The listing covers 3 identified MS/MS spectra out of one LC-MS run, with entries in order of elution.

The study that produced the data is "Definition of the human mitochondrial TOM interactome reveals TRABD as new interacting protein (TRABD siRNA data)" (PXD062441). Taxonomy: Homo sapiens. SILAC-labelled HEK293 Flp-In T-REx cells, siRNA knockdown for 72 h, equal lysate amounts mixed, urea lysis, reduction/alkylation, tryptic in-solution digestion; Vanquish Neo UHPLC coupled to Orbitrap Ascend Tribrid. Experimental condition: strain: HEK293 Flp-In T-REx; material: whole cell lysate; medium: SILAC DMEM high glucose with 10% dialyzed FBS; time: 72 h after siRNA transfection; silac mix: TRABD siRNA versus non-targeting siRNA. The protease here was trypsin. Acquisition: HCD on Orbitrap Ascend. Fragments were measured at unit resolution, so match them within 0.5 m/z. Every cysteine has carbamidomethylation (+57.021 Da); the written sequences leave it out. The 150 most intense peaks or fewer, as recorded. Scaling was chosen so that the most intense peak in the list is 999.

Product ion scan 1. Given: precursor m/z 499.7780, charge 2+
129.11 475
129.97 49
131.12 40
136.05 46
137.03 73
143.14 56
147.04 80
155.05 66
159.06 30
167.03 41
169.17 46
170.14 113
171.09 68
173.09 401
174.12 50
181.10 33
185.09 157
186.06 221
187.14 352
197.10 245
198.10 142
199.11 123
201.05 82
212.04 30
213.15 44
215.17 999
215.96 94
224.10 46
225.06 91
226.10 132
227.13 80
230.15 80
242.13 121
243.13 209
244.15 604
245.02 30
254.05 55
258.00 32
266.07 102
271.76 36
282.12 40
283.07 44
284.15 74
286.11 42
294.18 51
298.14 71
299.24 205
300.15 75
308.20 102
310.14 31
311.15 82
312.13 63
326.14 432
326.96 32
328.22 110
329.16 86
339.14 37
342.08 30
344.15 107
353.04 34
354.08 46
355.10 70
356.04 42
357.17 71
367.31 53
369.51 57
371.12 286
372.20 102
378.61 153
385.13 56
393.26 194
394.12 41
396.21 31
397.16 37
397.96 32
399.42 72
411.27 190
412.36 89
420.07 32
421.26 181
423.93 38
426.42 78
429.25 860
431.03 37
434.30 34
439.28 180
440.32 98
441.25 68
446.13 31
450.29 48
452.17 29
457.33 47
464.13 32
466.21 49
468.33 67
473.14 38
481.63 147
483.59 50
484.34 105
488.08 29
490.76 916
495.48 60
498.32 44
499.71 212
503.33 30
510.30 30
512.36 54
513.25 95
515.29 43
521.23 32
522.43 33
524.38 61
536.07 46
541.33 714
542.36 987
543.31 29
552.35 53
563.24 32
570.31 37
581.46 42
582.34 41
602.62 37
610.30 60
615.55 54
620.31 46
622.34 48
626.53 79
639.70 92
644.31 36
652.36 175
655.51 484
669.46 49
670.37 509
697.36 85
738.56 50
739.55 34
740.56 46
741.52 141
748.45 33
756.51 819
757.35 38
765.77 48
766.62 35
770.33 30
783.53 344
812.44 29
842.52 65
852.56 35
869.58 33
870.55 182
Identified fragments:
185.09  y_1 +R[Label:13C(6)15N(4)]
284.15  y_2 +V
371.12  y_3 +S
484.34  y_4 +L
541.33  y_5 +G
670.37  y_6 +E
783.53  y_7 +L
870.55  y_8 +S
515.29  b_5
652.36  y_6-H2O
311.15  b_3-H2O
610.30  b_6-H2O
697.36  b_7-H2O
490.76  precursor-H2O++
372.20  y_3 M+1
Suggested sequence: QSLEGLSVR[Label:13C(6)15N(4)] 99%
Monoisotopic mass: 997.5432 Da
Protein match: Putative lipid scramblase CLPTM1 (CLPTM1, O96005)
Species: Homo sapiens
Stretches of unproven order: none

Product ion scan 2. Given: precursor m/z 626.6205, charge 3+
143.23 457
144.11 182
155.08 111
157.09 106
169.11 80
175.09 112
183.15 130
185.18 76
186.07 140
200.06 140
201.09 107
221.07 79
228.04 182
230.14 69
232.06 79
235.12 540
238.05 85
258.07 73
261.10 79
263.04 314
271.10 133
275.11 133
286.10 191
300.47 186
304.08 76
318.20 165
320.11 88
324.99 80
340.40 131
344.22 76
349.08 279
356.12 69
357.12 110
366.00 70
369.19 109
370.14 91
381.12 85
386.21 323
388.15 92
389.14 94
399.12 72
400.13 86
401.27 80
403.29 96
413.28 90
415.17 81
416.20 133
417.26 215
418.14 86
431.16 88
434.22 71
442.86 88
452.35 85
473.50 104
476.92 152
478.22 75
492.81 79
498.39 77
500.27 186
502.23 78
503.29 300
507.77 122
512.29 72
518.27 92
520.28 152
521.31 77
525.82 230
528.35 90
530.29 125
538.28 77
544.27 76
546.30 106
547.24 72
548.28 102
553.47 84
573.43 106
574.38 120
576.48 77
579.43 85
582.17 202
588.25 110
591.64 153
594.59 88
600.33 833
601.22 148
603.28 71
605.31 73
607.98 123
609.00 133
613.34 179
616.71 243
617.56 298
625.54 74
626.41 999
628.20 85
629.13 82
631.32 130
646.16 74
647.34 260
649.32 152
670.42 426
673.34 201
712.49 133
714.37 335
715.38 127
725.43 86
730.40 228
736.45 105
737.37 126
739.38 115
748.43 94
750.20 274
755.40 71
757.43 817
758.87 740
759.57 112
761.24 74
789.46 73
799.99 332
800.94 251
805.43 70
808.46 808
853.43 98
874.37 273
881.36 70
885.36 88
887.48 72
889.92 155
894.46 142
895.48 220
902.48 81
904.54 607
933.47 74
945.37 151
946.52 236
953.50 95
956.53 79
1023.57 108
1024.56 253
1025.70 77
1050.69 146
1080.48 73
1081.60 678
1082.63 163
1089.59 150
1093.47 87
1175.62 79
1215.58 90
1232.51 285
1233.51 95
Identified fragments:
416.20  y_3 +ACR[Label:13C(6)15N(4)]
503.29  y_4 +S
600.33  y_5 +P
714.37  y_6 +N
874.37  y_7 +C
945.37  y_8 +A
473.50  y_8++
548.28  b_5
649.32  b_6 +T
748.43  b_7 +V
805.43  b_8 +G
403.29  b_8++
933.47  b_9 +Q
157.09  a_2
601.22  y_5 M+1
Suggested sequence: SPYTVTVGQACNPSACR[Label:13C(6)15N(4)] 99%
Monoisotopic mass: 1876.8435 Da
Protein match: Filamin-A (FLNA, P21333)
Species: Homo sapiens
Stretches of unproven order: S1-V5, A15-R17

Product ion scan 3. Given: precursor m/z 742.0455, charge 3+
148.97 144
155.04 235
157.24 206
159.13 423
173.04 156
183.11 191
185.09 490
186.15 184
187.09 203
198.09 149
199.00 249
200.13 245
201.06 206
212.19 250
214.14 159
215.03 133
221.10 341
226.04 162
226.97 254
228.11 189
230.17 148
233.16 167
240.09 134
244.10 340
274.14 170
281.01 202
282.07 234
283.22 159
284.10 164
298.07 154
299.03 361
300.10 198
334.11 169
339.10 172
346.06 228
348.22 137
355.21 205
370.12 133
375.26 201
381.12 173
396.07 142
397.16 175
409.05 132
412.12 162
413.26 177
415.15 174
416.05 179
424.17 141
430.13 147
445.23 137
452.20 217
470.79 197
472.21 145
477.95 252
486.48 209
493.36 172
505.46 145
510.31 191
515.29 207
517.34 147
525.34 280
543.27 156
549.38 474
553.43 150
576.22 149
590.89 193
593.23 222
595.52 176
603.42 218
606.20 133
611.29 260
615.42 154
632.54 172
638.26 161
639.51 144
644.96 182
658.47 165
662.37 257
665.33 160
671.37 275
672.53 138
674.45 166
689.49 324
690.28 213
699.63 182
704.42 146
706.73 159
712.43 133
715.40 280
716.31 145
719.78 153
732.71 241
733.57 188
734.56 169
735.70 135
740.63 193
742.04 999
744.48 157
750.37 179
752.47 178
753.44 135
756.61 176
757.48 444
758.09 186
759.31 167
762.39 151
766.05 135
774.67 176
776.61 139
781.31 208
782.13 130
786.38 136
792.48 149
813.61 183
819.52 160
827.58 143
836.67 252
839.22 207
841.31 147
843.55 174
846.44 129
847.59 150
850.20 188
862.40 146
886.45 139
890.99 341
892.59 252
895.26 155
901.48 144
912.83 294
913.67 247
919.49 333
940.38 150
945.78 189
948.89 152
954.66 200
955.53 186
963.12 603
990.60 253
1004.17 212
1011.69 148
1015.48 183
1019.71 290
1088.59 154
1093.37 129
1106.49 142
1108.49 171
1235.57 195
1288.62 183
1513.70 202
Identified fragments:
185.09  y_1 +R[Label:13C(6)15N(4)]
284.10  y_2 +V
413.26  y_3 +E
576.22  y_4 +Y
689.49  y_5 +L
1288.62  y_10
644.96  y_10++
1513.70  y_12 +PQ
757.48  y_12++
505.46  y_12+++
862.40  y_14++ +PL
890.99  y_15++ +G
919.49  y_16++ +G
963.12  y_17++ +S
1019.71  y_18++ +L
187.09  b_2 +SV
159.13  a_2
Suggested sequence: SVLSGGPLPQGHEFELYEVR[Label:13C(6)15N(4)] 99%
Monoisotopic mass: 2223.1200 Da
Protein match: Carbonic anhydrase-related protein (CA8, P35219)
Species: Homo sapiens
Stretches of unproven order: S1-V2, P7-L8, P9-Q10, G11-E15